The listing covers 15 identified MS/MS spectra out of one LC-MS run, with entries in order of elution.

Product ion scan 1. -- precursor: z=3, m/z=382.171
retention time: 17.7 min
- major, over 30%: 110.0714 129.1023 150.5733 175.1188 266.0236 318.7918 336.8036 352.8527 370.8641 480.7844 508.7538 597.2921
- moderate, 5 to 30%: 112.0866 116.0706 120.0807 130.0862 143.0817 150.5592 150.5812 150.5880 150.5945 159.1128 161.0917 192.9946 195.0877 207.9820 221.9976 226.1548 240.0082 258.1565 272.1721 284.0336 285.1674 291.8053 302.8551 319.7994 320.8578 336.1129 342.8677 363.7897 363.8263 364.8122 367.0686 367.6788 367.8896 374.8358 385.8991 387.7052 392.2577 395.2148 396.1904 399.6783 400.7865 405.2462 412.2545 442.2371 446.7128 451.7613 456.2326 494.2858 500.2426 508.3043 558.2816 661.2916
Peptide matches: {"STTGHCVHM(ox)R": "90%"}
Residues the ladder does not order: S1-G4, V7-M9
Marked peaks:
H immonium: 110.07
R-NH3 immonium: 112.09
a2: 161.09
y1: 175.12
y2-CH4SO: 258.16
y6-CH4SO++: 367.68
y3-CH4SO: 395.21
y6++: 399.68
y4-CH4SO: 494.29
y4: 558.28
y5-CH4SO: 597.29
y5: 661.29

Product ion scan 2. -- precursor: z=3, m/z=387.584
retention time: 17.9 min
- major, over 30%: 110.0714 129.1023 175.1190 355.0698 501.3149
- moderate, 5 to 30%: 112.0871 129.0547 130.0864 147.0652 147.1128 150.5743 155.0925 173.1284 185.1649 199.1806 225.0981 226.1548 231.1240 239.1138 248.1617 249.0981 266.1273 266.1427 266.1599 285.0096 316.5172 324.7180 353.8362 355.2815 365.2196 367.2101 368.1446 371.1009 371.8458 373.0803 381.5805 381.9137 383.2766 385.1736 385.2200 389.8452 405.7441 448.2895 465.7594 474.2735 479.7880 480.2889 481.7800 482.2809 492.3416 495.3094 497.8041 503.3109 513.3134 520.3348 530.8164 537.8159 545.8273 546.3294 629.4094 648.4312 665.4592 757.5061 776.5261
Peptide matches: {"RILHKKHTK": "99%"}
Residues the ladder does not order: R1-L3
Marked peaks:
H immonium: 110.07
R-NH3 immonium: 112.09
y1-H2O: 129.10
y1-NH3: 130.09
y1: 147.11
y2: 248.16
b5++: 324.72
a3: 355.28
y3-H2O: 367.21
precursor-H2O+++: 381.58
precursor-H2O+++ isotope: 381.91
b3: 383.28
y3: 385.22
b7-H2O++: 448.29
a4: 492.34
y4-H2O: 495.31
b4-NH3: 503.31
y4: 513.31
b4: 520.33
b5: 648.43
b6: 776.53

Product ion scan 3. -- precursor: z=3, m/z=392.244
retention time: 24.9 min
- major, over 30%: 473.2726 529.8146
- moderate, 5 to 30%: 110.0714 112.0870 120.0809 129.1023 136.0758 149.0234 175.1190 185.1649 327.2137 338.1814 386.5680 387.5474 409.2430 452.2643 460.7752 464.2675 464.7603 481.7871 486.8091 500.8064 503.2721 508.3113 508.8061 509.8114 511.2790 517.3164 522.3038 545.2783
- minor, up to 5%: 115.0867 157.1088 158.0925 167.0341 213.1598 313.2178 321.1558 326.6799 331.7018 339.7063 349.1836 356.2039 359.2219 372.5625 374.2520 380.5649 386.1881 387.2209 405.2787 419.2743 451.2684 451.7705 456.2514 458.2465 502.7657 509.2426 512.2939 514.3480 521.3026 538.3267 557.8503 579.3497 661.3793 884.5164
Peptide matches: {"VIQRRAIYR": "99%"}
Residues the ladder does not order: Q3-R4
Marked peaks:
R-NH3 immonium: 112.09
Y immonium: 136.08
y1-H2O: 157.11
y1-NH3: 158.09
y1: 175.12
a2: 185.16
b2: 213.16
y2-NH3: 321.16
b5++: 327.21
y2: 338.18
y5++: 339.71
y8+++: 359.22
precursor-NH3+++: 386.57
y6-NH3++: 409.24
b7++: 419.27
y3: 451.27
y7-NH3++: 473.27
y7++: 481.79
b8++: 500.81
y4: 522.30
y8-NH3++: 529.81
y8++: 538.33
y5-NH3: 661.38

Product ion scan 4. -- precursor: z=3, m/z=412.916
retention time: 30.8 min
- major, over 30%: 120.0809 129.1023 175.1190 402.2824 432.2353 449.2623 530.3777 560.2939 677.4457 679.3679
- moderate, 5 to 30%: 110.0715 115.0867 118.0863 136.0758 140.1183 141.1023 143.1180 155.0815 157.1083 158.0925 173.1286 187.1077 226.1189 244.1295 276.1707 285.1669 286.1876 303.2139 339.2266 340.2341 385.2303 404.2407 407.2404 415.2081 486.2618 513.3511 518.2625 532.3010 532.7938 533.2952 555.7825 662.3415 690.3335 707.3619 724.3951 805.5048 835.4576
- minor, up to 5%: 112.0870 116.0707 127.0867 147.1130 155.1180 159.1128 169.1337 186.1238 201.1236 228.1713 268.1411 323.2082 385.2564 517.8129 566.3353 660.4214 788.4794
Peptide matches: {"RQFQFKVKR": "99%"}
Residues the ladder does not order: R1-Q2
Marked peaks:
R-NH3 immonium: 112.09
F immonium: 120.08
y1-H2O: 157.11
y1-NH3: 158.09
y1: 175.12
int(KV): 228.17
b2-NH3: 268.14
int(FK): 276.17
b2: 285.17
y2-NH3: 286.19
y2: 303.21
y5++: 339.23
y3-NH3: 385.26
y3: 402.28
a3: 404.24
precursor-NH3+++: 407.24
b3-NH3: 415.21
b3: 432.24
y4-NH3: 513.35
y4: 530.38
y8-NH3++: 532.30
b4: 560.29
y5-NH3: 660.42
y5: 677.45
a5: 679.37
b5-NH3: 690.33
b5: 707.36
y6-NH3: 788.48
y6: 805.50
b6: 835.46

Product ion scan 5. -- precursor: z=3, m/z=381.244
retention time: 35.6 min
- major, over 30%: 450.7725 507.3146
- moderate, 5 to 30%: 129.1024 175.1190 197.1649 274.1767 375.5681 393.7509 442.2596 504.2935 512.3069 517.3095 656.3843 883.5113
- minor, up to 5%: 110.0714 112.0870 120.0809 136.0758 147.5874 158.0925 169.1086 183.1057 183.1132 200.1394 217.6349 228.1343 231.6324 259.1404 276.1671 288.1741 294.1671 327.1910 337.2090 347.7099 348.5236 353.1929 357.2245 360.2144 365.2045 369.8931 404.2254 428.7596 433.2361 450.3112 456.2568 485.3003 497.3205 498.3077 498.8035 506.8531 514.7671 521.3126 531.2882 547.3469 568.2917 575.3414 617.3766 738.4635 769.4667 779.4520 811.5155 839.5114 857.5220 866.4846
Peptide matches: {"KINLRIQTR": "99%"}
Residues the ladder does not order: none
Marked peaks:
R-NH3 immonium: 112.09
y1-NH3: 158.09
y1: 175.12
int(IN-CO): 200.14
int(IN): 228.13
y2-NH3: 259.14
y2: 276.17
y5++: 337.21
precursor-NH3+++: 375.57
y6++: 393.75
y3: 404.23
y7-NH3++: 442.26
y7++: 450.77
int(INLR): 497.32
y8-H2O++: 498.31
y8-NH3++: 498.80
y8++: 507.31
y4: 517.31
y5-NH3: 656.38
y6-NH3: 769.47
y7-NH3: 883.51

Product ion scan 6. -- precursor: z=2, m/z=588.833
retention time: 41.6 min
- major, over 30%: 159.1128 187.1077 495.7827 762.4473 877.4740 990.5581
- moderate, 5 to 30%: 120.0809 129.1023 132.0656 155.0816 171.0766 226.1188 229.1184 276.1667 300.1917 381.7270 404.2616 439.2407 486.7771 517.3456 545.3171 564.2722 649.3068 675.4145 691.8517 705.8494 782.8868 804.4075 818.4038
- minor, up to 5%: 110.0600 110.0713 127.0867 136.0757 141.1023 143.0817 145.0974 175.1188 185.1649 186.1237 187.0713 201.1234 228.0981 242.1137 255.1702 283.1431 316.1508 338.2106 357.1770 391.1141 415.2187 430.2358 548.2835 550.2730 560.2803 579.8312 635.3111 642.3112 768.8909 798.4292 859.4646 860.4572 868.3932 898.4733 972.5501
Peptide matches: {"SVLDSSALKTR": "99%"}
Residues the ladder does not order: S6-A7
Marked peaks:
a2: 159.11
y1: 175.12
b2: 187.11
int(LD-CO): 201.12
int(LD): 229.12
y2: 276.17
b3: 300.19
int(LDS): 316.15
y6++: 338.21
y7++: 381.73
y3: 404.26
b4: 415.22
y8-H2O++: 430.24
y8++: 439.24
y9-H2O++: 486.78
y9++: 495.78
y4: 517.35
y10++: 545.32
precursor-H2O++: 579.83
b7-H2O: 642.31
y6: 675.41
y7: 762.45
y8-H2O: 859.46
y8: 877.47
y9-H2O: 972.55
y9: 990.56

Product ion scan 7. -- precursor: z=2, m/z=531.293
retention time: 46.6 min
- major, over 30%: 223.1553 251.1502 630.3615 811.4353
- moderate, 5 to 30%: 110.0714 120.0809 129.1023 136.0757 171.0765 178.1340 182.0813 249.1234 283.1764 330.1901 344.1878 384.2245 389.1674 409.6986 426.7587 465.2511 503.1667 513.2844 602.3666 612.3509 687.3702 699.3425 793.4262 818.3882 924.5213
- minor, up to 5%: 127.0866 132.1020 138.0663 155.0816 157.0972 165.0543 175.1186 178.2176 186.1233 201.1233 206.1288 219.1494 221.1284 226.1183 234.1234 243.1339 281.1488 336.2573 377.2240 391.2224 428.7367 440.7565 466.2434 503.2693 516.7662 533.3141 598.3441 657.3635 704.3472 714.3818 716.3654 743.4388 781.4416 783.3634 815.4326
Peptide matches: {"HLPGKTFVY": "99%"}
Residues the ladder does not order: T6-F7
Marked peaks:
H immonium: 110.07
F immonium: 120.08
int(PG-CO): 127.09
Y immonium: 136.08
int(PG): 155.08
y1: 182.08
int(GK): 186.12
int(TF-CO): 221.13
a2: 223.16
int(TF): 249.12
b2: 251.15
y2: 281.15
int(PGK): 283.18
b3-H2O: 330.19
int(PGKT): 384.22
b7++: 391.22
b8++: 440.76
b5: 533.31
int(PGKTFV): 630.36
y5: 657.36
y6: 714.38
b7: 781.44
y7-H2O: 793.43
y7: 811.44
y8: 924.52

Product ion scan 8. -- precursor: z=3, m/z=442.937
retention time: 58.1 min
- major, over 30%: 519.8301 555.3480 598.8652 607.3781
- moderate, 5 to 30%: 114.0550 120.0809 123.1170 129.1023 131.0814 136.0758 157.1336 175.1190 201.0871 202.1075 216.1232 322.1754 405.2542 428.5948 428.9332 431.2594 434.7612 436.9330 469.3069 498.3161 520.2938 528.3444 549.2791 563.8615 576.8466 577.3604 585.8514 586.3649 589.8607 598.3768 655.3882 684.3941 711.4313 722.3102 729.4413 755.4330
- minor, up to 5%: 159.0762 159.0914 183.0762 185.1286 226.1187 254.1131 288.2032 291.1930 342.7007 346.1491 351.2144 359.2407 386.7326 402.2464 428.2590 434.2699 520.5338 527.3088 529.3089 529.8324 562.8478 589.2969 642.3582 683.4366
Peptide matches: {"(ac)-ASATRLIQRLR": "99%"}
Residues the ladder does not order: T4-L6, I7-R9
Marked peaks:
b1: 114.06
int(SA-CO): 131.08
int(SA): 159.08
y1: 175.12
b2-H2O: 183.08
b2: 201.09
b3-H2O: 254.11
y2: 288.20
y10+++: 405.25
precursor-H2O+++: 436.93
y7-NH3++: 469.31
y8-NH3++: 519.83
y8++: 528.34
y9-NH3++: 555.35
y9++: 563.86
b10++: 576.85
y10-H2O++: 598.38
y10-NH3++: 598.87
y10++: 607.38
b6: 642.36

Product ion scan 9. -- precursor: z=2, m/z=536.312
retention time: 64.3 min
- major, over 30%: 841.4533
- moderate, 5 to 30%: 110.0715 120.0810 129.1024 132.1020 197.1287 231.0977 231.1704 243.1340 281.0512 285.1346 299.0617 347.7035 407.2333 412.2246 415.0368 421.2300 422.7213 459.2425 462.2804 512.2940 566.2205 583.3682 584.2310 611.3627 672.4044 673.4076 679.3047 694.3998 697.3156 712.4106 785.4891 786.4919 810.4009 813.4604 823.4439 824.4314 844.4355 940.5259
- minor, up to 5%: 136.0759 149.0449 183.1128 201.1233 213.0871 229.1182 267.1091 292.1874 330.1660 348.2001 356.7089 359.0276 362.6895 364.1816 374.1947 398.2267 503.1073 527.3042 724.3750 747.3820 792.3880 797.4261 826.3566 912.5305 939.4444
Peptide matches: {"QRNLVTEVL": "98%"}
Residues the ladder does not order: Q1-N3
Marked peaks:
y1: 132.10
int(VT-H2O): 183.11
int(VT): 201.12
int(TE-H2O): 213.09
int(EV): 229.12
int(TE): 231.10
y2: 231.17
int(VTE): 330.17
b6-H2O++: 347.70
b6++: 356.71
b7-H2O++: 412.22
b7++: 421.23
b4: 512.29
precursor-H2O++: 527.30
a5: 583.37
b5: 611.36
y6: 673.41
b6-H2O: 694.40
b6: 712.41
a7: 813.46
b7-H2O: 823.44
b7-NH3: 824.43
b7: 841.45
a8: 912.53
b8: 940.53
Another precursor seems to contribute: EHSETIIEL/2 at m/z 535.77, with b2 267.11, b5 584.23, b6 697.32, b7 810.40, b8 939.44

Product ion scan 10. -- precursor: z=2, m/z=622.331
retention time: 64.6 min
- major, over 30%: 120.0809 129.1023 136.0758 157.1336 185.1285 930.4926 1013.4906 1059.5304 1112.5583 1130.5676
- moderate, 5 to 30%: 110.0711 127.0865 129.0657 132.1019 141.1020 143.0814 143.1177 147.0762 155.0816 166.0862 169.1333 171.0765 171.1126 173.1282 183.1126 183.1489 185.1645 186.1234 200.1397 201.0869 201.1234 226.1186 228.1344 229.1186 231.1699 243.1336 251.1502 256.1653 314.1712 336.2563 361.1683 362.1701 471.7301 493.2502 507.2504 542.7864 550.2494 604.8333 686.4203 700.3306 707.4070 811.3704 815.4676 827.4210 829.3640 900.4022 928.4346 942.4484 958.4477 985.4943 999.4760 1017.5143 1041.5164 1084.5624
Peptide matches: {"LAEDELRDAVL": "99%"}
Residues the ladder does not order: L6-R7
Marked peaks:
y1: 132.10
int(AV-CO): 143.12
a2: 157.13
int(AV): 171.11
b2: 185.13
int(AE): 201.09
y2: 231.17
int(EL): 243.13
b3: 314.17
b8++: 471.73
b9++: 507.25
y6: 686.42
y7: 815.47
b7: 827.42
y8: 930.49
b8: 942.45
a9: 985.49
b9: 1013.49
y9-H2O: 1041.52
y9: 1059.53
a10: 1084.56
b10: 1112.56
y10: 1130.57

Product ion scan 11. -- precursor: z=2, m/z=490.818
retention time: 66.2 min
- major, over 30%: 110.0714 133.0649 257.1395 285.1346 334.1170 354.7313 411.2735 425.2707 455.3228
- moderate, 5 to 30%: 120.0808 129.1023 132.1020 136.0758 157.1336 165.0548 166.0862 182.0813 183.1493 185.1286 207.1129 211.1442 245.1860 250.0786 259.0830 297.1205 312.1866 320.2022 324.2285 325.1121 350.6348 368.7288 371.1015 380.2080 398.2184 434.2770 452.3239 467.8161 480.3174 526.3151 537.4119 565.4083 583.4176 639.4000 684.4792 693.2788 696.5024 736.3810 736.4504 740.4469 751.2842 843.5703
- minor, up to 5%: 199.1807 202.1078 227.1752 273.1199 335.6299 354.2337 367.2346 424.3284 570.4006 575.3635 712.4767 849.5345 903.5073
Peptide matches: {"HFIKPLLL": "99%"}
Residues the ladder does not order: none
Marked peaks:
H immonium: 110.07
F immonium: 120.08
y1: 132.10
y2-H2O: 227.18
y2: 245.19
a2: 257.14
b2: 285.13
b5++: 312.19
int(PLL): 324.23
b6++: 368.73
b3-H2O: 380.21
b3: 398.22
b7++: 425.27
int(IKPL): 452.32
y4: 455.32
b4: 526.32
y5: 583.42
y6: 696.50
b6: 736.45
y7: 843.57
b7: 849.53

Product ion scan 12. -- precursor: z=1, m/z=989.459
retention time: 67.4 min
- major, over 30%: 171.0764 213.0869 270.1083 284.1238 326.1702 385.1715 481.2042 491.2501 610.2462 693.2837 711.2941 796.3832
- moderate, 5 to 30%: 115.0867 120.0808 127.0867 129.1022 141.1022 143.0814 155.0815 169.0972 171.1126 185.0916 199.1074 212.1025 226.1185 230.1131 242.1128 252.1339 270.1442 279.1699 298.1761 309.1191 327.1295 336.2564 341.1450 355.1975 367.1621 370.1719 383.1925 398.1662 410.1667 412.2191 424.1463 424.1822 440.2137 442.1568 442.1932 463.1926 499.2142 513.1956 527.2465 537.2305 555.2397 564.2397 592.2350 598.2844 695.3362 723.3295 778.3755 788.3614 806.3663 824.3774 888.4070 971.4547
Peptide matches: {"TPADGGPDIF": "99%"}
Residues the ladder does not order: P7-D8
Marked peaks:
F immonium: 120.08
a2: 171.11
b2: 199.11
int(GGP): 212.10
int(GPD): 270.11
b3: 270.14
y2: 279.17
int(PAD): 284.12
int(PDI): 326.17
int(DGGP): 327.13
int(PADG): 341.15
int(GPDI): 383.19
b4: 385.17
int(PADGG): 398.17
b5-H2O: 424.18
b5: 442.19
b6-H2O: 481.20
y4: 491.25
b6: 499.21
b8-H2O: 693.28
b8: 711.29
a9: 796.38
b9-H2O: 806.37
b9: 824.38
y9: 888.41
precursor-H2O: 971.45

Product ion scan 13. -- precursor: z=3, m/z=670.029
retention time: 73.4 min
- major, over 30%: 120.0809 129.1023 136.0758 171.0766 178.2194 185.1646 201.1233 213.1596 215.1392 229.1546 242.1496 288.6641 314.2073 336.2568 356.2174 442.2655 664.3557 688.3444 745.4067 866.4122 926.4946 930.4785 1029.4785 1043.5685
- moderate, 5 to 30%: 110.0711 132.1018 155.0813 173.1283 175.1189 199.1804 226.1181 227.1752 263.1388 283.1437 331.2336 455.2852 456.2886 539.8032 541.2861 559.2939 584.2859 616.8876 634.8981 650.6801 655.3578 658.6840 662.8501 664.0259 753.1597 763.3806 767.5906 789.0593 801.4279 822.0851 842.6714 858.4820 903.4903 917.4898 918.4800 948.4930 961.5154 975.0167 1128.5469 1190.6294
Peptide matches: {"RQQQFLEIFLEGTRSR": "99%"}
Residues the ladder does not order: L10-E11, T13-S15
Marked peaks:
F immonium: 120.08
y1: 175.12
y5++: 288.66
int(LEI): 356.22
y9++: 539.80
b4: 541.29
y5-NH3: 559.29
precursor-H2O+++: 664.03
precursor-NH3+++: 664.36
b5: 688.34
b12++: 745.41
b6: 801.43
b15++: 917.49
y15++: 926.49
b7: 930.48
y8-NH3: 948.49
b8: 1043.57
b9: 1190.63

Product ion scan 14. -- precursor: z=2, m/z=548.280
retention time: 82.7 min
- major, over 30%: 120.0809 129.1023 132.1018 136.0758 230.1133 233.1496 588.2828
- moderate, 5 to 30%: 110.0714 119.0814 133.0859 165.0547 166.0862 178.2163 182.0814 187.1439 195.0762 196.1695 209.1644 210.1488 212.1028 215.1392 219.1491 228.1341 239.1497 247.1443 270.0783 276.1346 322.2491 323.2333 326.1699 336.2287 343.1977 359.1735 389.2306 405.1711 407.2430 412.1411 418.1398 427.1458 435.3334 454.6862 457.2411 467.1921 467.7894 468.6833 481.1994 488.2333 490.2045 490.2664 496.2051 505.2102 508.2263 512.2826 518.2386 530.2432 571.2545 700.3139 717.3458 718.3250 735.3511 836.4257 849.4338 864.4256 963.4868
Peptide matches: {"TQLNMFQTL": "99%"}
Residues the ladder does not order: T1-Q2
Marked peaks:
F immonium: 120.08
y1: 132.10
b2-H2O: 212.10
y2-H2O: 215.14
int(LN): 228.13
b2: 230.11
y2: 233.15
int(FQ): 276.13
b3-NH3: 326.17
b3: 343.20
int(LNM): 359.17
b4: 457.24
y4-H2O: 490.27
int(MFQT): 508.23
b5-NH3: 571.25
b5: 588.28
b6-H2O: 717.35
b6-NH3: 718.33
b6: 735.35

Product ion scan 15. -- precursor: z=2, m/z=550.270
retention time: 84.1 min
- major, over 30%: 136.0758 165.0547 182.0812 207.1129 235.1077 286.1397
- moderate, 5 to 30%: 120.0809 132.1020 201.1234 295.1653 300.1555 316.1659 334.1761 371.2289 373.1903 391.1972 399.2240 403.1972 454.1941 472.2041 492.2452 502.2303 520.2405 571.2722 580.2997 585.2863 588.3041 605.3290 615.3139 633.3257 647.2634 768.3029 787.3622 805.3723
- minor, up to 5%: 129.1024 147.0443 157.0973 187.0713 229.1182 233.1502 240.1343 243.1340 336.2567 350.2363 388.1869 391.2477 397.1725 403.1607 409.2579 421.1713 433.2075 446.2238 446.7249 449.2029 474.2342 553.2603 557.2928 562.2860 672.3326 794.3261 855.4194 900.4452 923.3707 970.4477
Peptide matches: {"SFVGEIGDLY": "99%"}
Residues the ladder does not order: S1-F2, G7-D8
Marked peaks:
F immonium: 120.08
int(VG-CO): 129.10
Y immonium: 136.08
int(VG): 157.10
y1: 182.08
int(GE): 187.07
int(DL-CO): 201.12
a2: 207.11
int(DL): 229.12
b2: 235.11
int(EI): 243.13
int(VGE): 286.14
y2: 295.17
int(GEI): 300.16
b3-H2O: 316.17
b3: 334.18
b4-H2O: 373.19
b4: 391.20
int(VGEI): 399.22
int(FVGE): 433.21
y4-H2O: 449.20
a5: 492.25
b5-H2O: 502.23
b5: 520.24
y5-H2O: 562.29
y5: 580.30
a6: 605.33
b6-H2O: 615.31
b6: 633.33
b7-H2O: 672.33
b8-H2O: 787.36
b8: 805.37
b9-H2O: 900.45

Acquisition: The sample under study is from Homo sapiens. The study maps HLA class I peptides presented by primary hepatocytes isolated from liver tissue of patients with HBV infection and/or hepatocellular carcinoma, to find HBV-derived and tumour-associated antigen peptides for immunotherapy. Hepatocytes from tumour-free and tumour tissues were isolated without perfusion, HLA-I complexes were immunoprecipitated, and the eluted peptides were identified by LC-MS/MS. Proteolytic digestion was not part of the sample preparation. Mass spectrometer: Orbitrap Fusion Lumos. Fragmentation method: HCD.